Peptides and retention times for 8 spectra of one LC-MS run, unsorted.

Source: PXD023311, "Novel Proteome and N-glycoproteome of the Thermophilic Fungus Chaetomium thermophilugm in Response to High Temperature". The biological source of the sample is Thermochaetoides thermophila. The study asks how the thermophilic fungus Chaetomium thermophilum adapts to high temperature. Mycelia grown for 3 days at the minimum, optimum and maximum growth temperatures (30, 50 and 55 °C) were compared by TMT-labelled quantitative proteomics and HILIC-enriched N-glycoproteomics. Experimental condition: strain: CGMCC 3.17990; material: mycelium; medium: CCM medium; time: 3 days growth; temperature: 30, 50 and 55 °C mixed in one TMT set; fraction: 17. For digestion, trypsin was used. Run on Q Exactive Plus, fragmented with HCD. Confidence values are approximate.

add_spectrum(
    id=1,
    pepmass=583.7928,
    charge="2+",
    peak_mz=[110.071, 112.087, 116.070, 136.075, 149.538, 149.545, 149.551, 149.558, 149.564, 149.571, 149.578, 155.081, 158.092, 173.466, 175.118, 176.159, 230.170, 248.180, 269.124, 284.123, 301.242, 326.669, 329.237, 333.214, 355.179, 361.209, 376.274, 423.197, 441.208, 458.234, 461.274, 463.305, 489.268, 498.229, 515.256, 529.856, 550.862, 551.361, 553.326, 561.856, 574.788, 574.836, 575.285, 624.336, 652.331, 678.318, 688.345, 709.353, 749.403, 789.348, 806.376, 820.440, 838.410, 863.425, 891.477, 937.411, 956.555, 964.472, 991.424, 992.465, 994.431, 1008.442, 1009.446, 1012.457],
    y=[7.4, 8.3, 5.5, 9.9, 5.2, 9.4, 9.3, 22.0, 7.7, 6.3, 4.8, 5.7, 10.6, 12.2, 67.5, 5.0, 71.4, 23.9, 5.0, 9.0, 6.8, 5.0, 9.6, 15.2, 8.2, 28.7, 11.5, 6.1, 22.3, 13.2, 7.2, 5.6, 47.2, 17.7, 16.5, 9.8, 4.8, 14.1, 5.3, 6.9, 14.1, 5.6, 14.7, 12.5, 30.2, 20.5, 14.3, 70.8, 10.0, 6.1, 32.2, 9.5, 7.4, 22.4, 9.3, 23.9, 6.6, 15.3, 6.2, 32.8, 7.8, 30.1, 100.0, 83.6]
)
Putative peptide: [+229.1629]-MQYGPGER (prob. 99%)
Annotated peaks: 230.170 = whole tag; 709.353 = b4+; 175.118 = y1+; 489.268 = b2+; 992.465 = b7+; 806.376 = y7+; 652.331 = b3+; 361.209 = b1+; 863.425 = b6+; 441.208 = y4-NH3+; 678.318 = y6+; 498.229 = y5-NH3+; 515.256 = y5+; 964.472 = a7+; 333.214 = a1+; 575.285 = p-NH3++; 574.788 = p-H2O++; 458.234 = y4+; 624.336 = a3+; 158.092 = y1-NH3+; 136.075 = imm(Y); 284.123 = internal-PGE; 112.087 = imm(R-NH3); 461.274 = a2+; 789.348 = y7-NH3+; 155.081 = internal-GP
Eluted at 12.0 min

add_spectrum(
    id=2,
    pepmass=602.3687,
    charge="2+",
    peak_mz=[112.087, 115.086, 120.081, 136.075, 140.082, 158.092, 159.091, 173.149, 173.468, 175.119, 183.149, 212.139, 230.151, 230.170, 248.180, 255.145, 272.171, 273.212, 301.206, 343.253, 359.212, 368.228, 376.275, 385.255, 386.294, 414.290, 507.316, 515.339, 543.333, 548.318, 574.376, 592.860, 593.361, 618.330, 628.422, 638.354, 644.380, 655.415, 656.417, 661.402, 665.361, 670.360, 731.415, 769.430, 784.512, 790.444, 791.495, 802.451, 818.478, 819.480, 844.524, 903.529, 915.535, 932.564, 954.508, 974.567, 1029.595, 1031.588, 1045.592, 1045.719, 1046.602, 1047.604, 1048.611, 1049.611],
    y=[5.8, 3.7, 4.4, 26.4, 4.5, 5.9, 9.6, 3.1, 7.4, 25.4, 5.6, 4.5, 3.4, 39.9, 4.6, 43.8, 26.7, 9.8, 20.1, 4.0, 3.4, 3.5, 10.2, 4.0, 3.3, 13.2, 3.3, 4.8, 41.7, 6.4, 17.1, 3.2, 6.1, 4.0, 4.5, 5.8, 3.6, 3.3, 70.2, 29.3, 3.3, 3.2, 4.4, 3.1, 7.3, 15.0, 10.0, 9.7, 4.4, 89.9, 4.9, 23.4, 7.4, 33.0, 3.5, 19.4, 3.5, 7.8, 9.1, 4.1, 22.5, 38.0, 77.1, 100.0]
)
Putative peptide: [+229.1629]-ALELYIPR (prob. 99%)
Annotated peaks: 819.480 = b5+; 656.417 = b4+; 255.145 = y2-NH3+; 543.333 = b3+; 230.170 = whole tag; 932.564 = b6+; 661.402 = y5+; 272.171 = y2+; 136.075 = imm(Y); 175.119 = y1+; 903.529 = y7+; 301.206 = b1+; 790.444 = y6+; 414.290 = b2+; 273.212 = a1+; 548.318 = y4+; 593.361 = p-H2O++; 158.092 = y1-NH3+; 112.087 = imm(R-NH3); 515.339 = a3+; 628.422 = a4+; 385.255 = y3+; 644.380 = y5-NH3+; 368.228 = y3-NH3+; 386.294 = a2+
Eluted at 27.7 min

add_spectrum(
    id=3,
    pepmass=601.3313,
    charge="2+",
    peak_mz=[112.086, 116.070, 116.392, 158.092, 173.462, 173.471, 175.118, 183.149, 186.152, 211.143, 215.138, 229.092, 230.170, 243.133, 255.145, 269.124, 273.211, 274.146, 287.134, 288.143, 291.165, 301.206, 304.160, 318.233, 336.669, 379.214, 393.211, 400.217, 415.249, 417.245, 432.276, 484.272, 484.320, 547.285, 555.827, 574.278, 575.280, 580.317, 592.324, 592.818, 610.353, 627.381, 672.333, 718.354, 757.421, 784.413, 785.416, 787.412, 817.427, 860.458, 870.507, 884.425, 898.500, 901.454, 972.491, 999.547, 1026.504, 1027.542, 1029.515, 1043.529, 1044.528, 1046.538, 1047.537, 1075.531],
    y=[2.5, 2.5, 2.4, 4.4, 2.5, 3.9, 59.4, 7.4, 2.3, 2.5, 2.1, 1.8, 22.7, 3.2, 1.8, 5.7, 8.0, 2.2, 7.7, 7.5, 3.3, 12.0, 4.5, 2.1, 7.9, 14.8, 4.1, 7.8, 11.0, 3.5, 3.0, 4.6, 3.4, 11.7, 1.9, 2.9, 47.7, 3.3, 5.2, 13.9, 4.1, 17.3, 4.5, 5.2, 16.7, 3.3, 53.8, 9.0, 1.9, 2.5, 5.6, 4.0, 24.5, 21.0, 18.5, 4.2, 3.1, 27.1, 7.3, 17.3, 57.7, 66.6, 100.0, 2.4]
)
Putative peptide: [+229.1629]-ANC[+57.0215]PIIER (prob. 99%)
Annotated peaks: 175.118 = y1+; 785.416 = b5+; 575.280 = b3+; 1027.542 = b7+; 898.500 = b6+; 230.170 = whole tag; 901.454 = y7+; 627.381 = y5+; 757.421 = a5+; 592.818 = p-NH3++; 301.206 = b1+; 547.285 = a3+; 415.249 = b2+; 787.412 = y6+; 273.211 = a1+; 400.217 = y3-NH3+; 287.134 = y2-NH3+; 183.149 = internal-PI-CO; 870.507 = a6+; 592.324 = p-H2O++; 672.333 = b4+; 304.160 = y2+; 158.092 = y1-NH3+; 999.547 = a7+; 610.353 = y5-NH3+; 884.425 = y7-NH3+; 417.245 = y3+; 243.133 = internal-IE; 112.086 = imm(R-NH3); 211.143 = internal-PI; 215.138 = internal-IE-CO
Eluted at 13.1 min

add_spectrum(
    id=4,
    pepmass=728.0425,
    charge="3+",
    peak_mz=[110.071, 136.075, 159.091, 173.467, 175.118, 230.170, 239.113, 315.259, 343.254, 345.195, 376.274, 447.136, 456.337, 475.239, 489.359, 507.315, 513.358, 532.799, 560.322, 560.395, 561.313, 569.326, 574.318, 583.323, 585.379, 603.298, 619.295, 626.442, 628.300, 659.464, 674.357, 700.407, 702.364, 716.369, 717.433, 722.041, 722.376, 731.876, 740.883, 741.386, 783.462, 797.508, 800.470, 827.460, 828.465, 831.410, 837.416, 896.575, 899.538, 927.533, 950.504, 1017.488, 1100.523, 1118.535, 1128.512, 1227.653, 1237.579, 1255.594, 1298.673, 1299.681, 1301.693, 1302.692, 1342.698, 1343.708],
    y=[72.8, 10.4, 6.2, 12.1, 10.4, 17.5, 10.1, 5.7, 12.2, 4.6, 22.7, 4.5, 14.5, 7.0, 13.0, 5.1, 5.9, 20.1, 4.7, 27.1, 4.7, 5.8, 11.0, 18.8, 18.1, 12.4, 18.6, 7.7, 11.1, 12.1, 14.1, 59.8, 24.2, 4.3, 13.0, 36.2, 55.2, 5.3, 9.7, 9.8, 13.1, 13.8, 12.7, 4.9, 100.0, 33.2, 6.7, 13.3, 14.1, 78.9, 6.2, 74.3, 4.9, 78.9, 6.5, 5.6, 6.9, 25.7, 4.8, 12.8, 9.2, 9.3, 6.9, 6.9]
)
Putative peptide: [+229.1629]-ILEDQVHTWEVQNWR (prob. 99%)
Annotated peaks: 828.465 = b5+; 1118.535 = y8+; 927.533 = b6+; 1017.488 = y7+; 110.071 = imm(H); 700.407 = b4+; 722.376 = p-NH3+++; 722.041 = p-H2O+++; 831.410 = y6+; 1255.594 = y9+; 702.364 = y5+; 532.799 = b7++; 583.323 = b8++; 619.295 = y9-H2O++; 585.379 = b3+; 230.170 = whole tag; 456.337 = b2+; 899.538 = a6+; 800.470 = a5+; 603.298 = y4+; 343.254 = b1+; 628.300 = y9++; 574.318 = b8-H2O++; 175.118 = y1+; 239.113 = internal-HT; 741.386 = b10++ isotope; 740.883 = b10++; 475.239 = y3+; 1237.579 = y9-H2O+; 159.091 = imm(W); 315.259 = a1+; 731.876 = b10-H2O++; 1100.523 = y8-H2O+
Eluted at 29.0 min

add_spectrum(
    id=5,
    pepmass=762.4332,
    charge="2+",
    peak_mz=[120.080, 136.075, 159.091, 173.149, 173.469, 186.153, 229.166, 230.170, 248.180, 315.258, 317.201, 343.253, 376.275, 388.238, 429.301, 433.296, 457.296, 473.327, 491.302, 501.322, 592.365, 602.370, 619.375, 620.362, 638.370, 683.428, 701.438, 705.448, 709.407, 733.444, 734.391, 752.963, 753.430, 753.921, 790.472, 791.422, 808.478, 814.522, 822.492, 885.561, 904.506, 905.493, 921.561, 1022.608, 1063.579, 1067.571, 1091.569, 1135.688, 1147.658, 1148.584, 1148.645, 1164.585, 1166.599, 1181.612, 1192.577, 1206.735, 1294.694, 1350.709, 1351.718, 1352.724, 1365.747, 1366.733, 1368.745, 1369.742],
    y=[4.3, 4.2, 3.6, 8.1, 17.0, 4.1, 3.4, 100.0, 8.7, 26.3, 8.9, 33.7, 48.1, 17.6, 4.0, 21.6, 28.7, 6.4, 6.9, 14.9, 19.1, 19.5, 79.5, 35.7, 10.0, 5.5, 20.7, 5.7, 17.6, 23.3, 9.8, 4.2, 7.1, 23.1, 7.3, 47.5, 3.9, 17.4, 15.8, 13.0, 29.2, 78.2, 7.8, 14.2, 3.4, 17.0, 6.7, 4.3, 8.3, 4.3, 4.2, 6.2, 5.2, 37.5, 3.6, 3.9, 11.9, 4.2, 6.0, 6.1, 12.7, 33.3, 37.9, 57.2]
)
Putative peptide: [+229.1629]-INYLGDWGK[+229.1629] (prob. 99%)
Annotated peaks: 230.170 = whole tag; 619.375 = y3+; 905.493 = b6+; 376.275 = y1+; 791.422 = y5+; 1181.612 = y8+; 620.362 = b3+; 343.253 = b1+; 904.506 = y6+; 457.296 = b2+; 315.258 = a1+; 733.444 = b4+; 753.921 = p-NH3++; 433.296 = y2+; 592.365 = a3+; 1067.571 = y7+; 753.430 = p-H2O++; 1091.569 = b7+; 1164.585 = y8-NH3+; 705.448 = a4+; 1148.584 = b8+; 136.075 = imm(Y); 429.301 = a2+; 159.091 = imm(W); 1063.579 = a7+
Eluted at 29.0 min

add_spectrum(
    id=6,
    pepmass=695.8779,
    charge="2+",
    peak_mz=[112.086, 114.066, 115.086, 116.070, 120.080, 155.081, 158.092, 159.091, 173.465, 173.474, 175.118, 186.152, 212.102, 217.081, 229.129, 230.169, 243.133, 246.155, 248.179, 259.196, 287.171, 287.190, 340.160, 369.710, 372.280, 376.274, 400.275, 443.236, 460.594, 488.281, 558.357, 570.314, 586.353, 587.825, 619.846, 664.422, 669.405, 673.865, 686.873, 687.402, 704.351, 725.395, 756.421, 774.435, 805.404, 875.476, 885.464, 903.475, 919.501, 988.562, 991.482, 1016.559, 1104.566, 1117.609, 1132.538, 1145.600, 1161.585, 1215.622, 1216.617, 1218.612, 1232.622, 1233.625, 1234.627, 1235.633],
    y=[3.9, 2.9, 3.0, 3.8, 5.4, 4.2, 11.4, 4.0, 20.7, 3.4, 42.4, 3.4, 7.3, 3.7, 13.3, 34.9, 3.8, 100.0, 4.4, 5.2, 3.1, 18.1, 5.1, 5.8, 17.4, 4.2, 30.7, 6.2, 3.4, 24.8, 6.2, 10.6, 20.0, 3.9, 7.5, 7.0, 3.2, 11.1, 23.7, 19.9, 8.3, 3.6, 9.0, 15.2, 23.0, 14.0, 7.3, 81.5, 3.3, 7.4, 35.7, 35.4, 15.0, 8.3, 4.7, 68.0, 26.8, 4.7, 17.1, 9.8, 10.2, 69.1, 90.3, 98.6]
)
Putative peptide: [+229.1629]-GLWTSELEAR (prob. 99%)
Annotated peaks: 246.155 = y2+; 903.475 = b6+; 1145.600 = b8+; 175.118 = y1+; 991.482 = y8+; 1016.559 = b7+; 230.169 = whole tag; 400.275 = b2+; 488.281 = y4+; 686.873 = p-H2O++; 805.404 = y7+; 586.353 = b3+; 687.402 = b4+; 287.190 = b1+; 372.280 = a2+; 774.435 = b5+; 1104.566 = y9+; 875.476 = a6+; 229.129 = y2-NH3+; 158.092 = y1-NH3+; 756.421 = b5-H2O+; 1117.609 = a8+; 704.351 = y6+; 988.562 = a7+; 885.464 = b6-H2O+; 558.357 = a3+; 259.196 = a1+; 159.091 = imm(W); 112.086 = imm(R-NH3); 243.133 = internal-EL; 217.081 = internal-SE
Eluted at 25.2 min

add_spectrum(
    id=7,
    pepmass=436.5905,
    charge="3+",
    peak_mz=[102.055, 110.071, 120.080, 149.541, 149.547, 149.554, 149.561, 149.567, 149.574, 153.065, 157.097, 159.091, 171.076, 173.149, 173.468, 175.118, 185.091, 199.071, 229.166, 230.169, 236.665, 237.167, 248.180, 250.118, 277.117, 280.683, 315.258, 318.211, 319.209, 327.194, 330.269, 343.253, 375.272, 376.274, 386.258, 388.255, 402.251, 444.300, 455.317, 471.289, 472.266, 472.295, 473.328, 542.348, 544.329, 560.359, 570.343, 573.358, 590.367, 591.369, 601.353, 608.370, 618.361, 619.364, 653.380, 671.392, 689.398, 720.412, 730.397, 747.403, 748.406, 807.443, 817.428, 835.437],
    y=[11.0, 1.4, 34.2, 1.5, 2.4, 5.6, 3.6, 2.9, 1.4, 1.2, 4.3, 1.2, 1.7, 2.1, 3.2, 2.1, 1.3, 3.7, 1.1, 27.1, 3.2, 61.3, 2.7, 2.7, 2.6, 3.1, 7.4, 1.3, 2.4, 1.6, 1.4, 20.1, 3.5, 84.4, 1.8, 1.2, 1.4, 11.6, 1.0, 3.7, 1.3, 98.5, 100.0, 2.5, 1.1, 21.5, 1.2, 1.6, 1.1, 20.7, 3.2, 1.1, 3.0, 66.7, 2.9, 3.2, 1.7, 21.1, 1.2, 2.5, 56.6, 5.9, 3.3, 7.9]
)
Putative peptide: [+229.1629]-LEFESPK[+229.1629] (prob. 99%)
Annotated peaks: 473.328 = y2+; 472.295 = b2+; 376.274 = y1+; 619.364 = b3+; 237.167 = y2++; 748.406 = b4+; 120.080 = imm(F); 230.169 = whole tag; 560.359 = y3+; 720.412 = a4+; 591.369 = a3+; 343.253 = b1+; 444.300 = a2+; 102.055 = imm(E); 835.437 = b5+; 315.258 = a1+; 807.443 = a5+; 157.097 = internal-SP-CO; 817.428 = b5-H2O+; 601.353 = b3-H2O+; 671.392 = y4-H2O+; 280.683 = y3++; 277.117 = internal-EF; 542.348 = y3-H2O+; 689.398 = y4+; 185.091 = internal-SP; 730.397 = b4-H2O+; 455.317 = y2-H2O+
Eluted at 21.8 min

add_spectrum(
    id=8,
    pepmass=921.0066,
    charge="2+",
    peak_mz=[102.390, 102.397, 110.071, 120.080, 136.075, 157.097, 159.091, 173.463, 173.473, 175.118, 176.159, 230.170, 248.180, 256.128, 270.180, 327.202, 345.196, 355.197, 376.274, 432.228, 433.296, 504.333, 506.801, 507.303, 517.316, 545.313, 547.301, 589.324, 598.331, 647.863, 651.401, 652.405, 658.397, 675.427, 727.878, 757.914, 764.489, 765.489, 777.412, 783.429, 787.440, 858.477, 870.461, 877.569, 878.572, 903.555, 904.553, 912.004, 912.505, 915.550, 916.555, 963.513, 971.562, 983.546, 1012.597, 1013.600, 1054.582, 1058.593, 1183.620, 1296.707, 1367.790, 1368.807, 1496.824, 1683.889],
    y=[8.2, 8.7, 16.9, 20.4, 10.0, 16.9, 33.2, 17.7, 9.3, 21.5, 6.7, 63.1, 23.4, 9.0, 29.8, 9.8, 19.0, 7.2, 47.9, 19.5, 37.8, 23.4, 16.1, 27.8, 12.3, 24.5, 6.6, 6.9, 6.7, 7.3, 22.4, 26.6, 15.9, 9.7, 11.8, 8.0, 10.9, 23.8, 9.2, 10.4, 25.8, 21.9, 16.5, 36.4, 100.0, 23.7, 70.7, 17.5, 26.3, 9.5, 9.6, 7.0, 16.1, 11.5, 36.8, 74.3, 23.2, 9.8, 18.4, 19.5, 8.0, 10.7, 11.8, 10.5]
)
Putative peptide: [+229.1629]-DSILEALSHVC[+57.0215]VIR (prob. 99%)
Annotated peaks: 230.170 = whole tag; 912.505 = p-NH3++; 787.440 = b5+; 545.313 = b3+; 1054.582 = y9+; 858.477 = b6+; 175.118 = y1+; 432.228 = b2+; 1296.707 = y11+; 345.196 = b1+; 1183.620 = y10+; 912.004 = p-H2O++; 110.071 = imm(H); 870.461 = y7+; 971.562 = b7+; 658.397 = b4+; 517.316 = a3+; 727.878 = b11++; 1496.824 = y13+; 983.546 = y8+; 783.429 = y6+; 1058.593 = b8+; 777.412 = b12++; 647.863 = b10++; 589.324 = b9-H2O++; 598.331 = b9++; 547.301 = y4+
Eluted at 32.7 min